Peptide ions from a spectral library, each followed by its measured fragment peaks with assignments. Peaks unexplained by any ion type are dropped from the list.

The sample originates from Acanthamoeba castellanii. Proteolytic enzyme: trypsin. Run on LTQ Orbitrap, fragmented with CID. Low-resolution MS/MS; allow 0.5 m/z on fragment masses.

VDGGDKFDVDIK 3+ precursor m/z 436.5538
(215.14 21) = b2
(242.18 8) = y2-H2O
(260.23 44) = y2
(368.87 11) = y6^2
(418.11 32) = b8^2
(490.73 13) = y8^2
(525.05 68) = b10^2
(547.35 94) = y10^2
(605.10 100) = y11^2
How sure: near certain